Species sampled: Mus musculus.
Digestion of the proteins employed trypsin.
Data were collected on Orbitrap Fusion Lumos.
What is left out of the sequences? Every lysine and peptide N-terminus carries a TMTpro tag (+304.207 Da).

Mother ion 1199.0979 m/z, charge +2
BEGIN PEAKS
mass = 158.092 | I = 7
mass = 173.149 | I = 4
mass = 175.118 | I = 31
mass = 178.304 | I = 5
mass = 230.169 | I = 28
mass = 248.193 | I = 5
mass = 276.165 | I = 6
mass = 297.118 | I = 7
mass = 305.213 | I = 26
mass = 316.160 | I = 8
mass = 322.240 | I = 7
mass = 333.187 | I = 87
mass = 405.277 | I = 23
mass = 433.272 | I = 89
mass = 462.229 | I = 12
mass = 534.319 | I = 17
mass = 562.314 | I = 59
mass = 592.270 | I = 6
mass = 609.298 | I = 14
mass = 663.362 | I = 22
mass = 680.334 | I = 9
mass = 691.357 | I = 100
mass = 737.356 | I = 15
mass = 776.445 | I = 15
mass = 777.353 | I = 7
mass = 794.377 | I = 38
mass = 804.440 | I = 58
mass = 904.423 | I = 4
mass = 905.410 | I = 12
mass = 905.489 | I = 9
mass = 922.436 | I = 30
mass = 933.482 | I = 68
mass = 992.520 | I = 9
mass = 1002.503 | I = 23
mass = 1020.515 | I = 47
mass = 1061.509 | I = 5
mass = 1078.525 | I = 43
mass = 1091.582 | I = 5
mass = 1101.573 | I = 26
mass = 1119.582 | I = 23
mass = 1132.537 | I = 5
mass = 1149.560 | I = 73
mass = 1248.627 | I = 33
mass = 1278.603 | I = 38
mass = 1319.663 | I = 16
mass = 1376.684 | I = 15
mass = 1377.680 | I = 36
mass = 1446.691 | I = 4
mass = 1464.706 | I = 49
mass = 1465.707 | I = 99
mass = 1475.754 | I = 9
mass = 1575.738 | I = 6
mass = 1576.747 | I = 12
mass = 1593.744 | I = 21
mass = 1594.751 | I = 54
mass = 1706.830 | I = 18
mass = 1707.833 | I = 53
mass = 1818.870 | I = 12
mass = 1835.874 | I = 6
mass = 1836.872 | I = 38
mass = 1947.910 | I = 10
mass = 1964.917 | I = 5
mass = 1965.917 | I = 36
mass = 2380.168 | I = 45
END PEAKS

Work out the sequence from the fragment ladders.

The uncharged mass of the precursor at m/z 1199.0979 (2+) is 2396.181 Da.

For the y series, read from the C-terminus and start from water plus a proton (19.018):
y1 175.118: +156.100 = R
y2 276.165: +101.047 = T
y3 333.187: +57.022 = G
y4 462.229: +129.042 = E
y5 609.298: +147.069 = F
y6 680.334: +71.036 = A
y7 737.356: +57.022 = G
y8 794.377: +57.021 = G
y9 922.436: +128.059 = Q
y ion 1078.525: +156.089 = a gap that may be R, or G + V (this step gives no order)
y ion 1149.560: +71.035 = A
y ion 1278.603: +129.043 = E
y ion 1377.680: +99.077 = V
y ion 1464.706: +87.026 = S
y ion 1593.744: +129.038 = E
y ion 1706.830: +113.086 = L/I
y ion 1835.874: +129.044 = E
y ion 1964.917: +129.043 = E
Remaining mass between the last y ion and MH+: 432.27 = Q with the terminal +304.21

b ladder (N-terminus first), start = proton (1.007):
b1 433.272: +432.265 = Q with the terminal +304.21
b2 562.314: +129.042 = E
b3 691.357: +129.043 = E
b4 804.440: +113.083 = L/I
b5 933.482: +129.042 = E
b6 1020.515: +87.033 = S
b7 1119.582: +99.067 = V
b8 1248.627: +129.045 = E
b9 1319.663: +71.036 = A
b10 1376.684: +57.021 = G
b11 1475.754: +99.070 = V

Sequence matched: QEELESVEAGVQGGAFEGTR (theoretical mass 2396.178 Da). The masses do not tell L from I, so that choice is not read from the ladders.

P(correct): 99%
Marked peaks:
* 175.118 = y1 +R
* 276.165 = y2 +T
* 333.187 = y3 +G
* 462.229 = y4 +E
* 609.298 = y5 +F
* 680.334 = y6 +A
* 737.356 = y7 +G
* 794.377 = y8 +G
* 922.436 = y9 +Q
* 1078.525 = y11 +GV
* 1149.560 = y12 +A
* 1278.603 = y13 +E
* 1377.680 = y14 +V
* 1464.706 = y15 +S
* 1593.744 = y16 +E
* 1706.830 = y17 +L
* 1835.874 = y18 +E
* 1964.917 = y19 +E
* 433.272 = b1 +Q
* 562.314 = b2 +E
* 691.357 = b3 +E
* 804.440 = b4 +L
* 933.482 = b5 +E
* 1020.515 = b6 +S
* 1119.582 = b7 +V
* 1248.627 = b8 +E
* 1319.663 = b9 +A
* 1376.684 = b10 +G
* 1475.754 = b11 +V
* 158.092 = y1-NH3
* 316.160 = y3-NH3
* 592.270 = y5-NH3
* 777.353 = y8-NH3
* 904.423 = y9-H2O
* 905.410 = y9-NH3
* 1132.537 = y12-NH3
* 1446.691 = y15-H2O
* 1575.738 = y16-H2O
* 1002.503 = b6-H2O
* 1101.573 = b7-H2O
* 405.277 = a1
* 534.319 = a2
* 663.362 = a3
* 776.445 = a4
* 905.489 = a5
* 992.520 = a6
* 1091.582 = a7
* 305.213 = cleaved tag